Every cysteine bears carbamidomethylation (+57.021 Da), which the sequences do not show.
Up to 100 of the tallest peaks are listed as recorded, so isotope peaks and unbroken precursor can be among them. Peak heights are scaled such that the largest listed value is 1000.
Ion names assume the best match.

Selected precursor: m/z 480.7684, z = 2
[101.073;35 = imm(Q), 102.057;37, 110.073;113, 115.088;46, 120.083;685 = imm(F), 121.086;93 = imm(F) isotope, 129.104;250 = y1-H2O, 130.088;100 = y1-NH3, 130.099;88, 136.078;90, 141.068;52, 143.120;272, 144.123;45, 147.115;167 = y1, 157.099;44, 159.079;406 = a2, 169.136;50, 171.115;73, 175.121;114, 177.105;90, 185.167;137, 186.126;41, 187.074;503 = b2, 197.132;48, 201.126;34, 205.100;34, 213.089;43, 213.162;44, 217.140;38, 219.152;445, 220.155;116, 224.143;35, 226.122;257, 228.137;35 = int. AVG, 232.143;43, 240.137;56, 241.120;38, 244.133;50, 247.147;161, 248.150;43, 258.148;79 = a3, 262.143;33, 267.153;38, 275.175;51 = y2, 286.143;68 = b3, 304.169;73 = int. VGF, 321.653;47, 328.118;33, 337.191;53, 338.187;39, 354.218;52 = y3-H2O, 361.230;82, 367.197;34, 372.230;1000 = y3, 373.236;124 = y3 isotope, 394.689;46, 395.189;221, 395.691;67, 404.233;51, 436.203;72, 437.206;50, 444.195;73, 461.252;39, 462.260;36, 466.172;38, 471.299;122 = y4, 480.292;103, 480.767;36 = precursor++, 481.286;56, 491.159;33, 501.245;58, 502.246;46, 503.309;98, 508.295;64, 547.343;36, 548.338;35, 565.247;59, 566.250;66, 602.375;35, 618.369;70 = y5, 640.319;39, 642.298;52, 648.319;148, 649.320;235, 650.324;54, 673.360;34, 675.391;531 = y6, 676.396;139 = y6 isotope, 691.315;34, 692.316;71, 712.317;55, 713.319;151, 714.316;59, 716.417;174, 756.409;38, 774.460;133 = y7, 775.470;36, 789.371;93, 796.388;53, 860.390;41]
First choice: DAVGFVPQK 99%
PTMs: none; Molecular formula: C44H69N11O13; Monoisotopic mass: 959.5076 Da; Stretches of unproven order: D1-A2

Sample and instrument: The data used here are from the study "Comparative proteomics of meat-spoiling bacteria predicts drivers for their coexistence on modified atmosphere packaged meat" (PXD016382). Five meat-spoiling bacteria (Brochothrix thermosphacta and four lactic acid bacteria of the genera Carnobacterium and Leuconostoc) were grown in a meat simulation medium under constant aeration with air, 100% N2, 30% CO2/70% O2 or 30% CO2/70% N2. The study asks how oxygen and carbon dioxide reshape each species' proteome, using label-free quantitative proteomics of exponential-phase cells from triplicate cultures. Sample conditions: material: bacterial cells; medium: meat simulation medium; time: exponential growth phase. Digested with trypsin. MS/MS on Q Exactive HF-X, fragmentation by HCD.